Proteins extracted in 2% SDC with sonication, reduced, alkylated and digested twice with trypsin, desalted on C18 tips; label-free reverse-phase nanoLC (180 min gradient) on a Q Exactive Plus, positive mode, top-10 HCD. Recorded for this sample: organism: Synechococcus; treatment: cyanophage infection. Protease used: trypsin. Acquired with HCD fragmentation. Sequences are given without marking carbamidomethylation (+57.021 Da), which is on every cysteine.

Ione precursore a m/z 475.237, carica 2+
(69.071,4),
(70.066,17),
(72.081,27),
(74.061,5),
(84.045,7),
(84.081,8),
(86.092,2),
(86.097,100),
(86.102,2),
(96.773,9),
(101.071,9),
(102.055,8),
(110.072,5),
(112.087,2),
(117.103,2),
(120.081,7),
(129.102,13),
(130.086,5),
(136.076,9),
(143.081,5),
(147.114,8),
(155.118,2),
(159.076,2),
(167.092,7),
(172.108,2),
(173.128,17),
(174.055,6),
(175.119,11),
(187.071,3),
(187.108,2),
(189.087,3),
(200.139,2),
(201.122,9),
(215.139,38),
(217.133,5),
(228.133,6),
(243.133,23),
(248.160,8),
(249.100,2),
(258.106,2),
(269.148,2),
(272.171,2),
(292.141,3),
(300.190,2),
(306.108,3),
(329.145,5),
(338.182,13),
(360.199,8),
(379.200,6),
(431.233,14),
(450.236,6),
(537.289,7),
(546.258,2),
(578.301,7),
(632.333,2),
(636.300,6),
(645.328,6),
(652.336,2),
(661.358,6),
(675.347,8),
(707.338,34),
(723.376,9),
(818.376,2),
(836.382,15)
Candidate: IEAADAMTK
Reliability: 99%
Chemical formula: C39H68N10O15S
Calculated mass: 948.4586 Da
Explained intensity: 54%
Backbone bonds with an ion: 7 of 8
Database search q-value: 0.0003
Order taken from the database: A4-D5
Labelled peaks: immonium L/I at 86.097; a2 at 215.139; y7 at 707.338; b2 at 243.133; y8 at 836.382; y1-H2O at 129.102; immonium E at 102.055; y1 at 147.114; y2 at 248.160; immonium K-NH3 at 84.081; immonium E-H2O at 84.045; y6 at 636.300; y4 at 450.236; y3 at 379.200; internal AA at 143.081; internal AADA at 329.145; immonium T at 74.061; y1-NH3 at 130.086; internal AD at 187.071; internal AD-CO at 159.076; internal AAD at 258.106; y8-H2O at 818.376